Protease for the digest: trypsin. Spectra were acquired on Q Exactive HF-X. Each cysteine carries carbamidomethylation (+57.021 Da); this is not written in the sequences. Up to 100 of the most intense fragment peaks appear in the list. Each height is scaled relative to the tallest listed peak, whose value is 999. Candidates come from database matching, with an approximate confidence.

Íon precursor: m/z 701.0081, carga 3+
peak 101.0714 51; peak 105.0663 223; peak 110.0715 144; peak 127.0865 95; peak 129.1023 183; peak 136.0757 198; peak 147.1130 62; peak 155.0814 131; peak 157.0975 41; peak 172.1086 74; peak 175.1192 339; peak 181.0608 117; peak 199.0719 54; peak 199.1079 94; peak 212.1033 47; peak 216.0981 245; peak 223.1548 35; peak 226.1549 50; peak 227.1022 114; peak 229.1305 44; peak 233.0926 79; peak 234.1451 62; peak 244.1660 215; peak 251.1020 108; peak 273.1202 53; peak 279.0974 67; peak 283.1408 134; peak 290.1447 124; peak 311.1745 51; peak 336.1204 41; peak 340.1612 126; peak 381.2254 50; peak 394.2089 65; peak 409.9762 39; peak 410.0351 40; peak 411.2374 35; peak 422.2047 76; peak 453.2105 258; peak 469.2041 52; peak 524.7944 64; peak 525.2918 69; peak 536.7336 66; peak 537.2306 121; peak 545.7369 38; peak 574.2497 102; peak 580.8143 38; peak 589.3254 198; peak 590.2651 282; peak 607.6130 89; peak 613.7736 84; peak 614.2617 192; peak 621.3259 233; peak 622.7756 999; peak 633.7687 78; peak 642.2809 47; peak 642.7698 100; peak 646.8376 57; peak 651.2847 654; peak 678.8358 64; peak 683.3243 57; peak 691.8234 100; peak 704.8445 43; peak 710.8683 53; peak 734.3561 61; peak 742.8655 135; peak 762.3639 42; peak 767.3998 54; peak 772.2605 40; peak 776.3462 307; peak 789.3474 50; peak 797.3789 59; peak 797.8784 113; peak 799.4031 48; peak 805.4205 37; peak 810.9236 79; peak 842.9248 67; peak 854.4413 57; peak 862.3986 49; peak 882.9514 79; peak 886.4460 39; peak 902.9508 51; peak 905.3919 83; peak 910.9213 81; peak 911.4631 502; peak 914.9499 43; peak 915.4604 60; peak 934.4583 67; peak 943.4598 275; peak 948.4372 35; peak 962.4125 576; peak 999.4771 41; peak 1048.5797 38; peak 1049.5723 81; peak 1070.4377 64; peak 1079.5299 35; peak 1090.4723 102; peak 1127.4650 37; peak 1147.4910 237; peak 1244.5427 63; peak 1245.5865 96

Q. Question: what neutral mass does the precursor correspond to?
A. From (m/z − 1.00728) × 3 we get 2100.002 Da.

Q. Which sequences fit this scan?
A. SQGGSSIQDGEVELM(ox)VHRR, probability 0.99

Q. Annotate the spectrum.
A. 175.1192: y1; 621.3259: y10^2; 678.8358: y11^2; 742.8655: y12^2; 799.4031: y13^2; 842.9248: y14^2; 886.4460: y15^2; 914.9499: y16^2; 943.4598: y17^2; 216.0981: b2; 273.1202: b3; 589.3254: y10-64^2; 646.8376: y11-64^2; 710.8683: y12-64^2; 734.3561: y12-17^2; 810.9236: y14-64^2; 854.4413: y15-64^2; 882.9514: y16-64^2; 911.4631: y17-64^2; 934.4583: y17-18^2; 199.0719: b2-17; 101.0714: imm. Q; 110.0715: imm. H
Looks chimeric with: VGPGQGEWHYDR (2+), giving 157.0975: b2; 290.1447: y2; 453.2105: y3; 590.2651: y4; 776.3462: y5; 905.3919: y6; 948.4372: b9; 962.4125: y7; 1090.4723: y8; 1147.4910: y9; 1244.5427: y10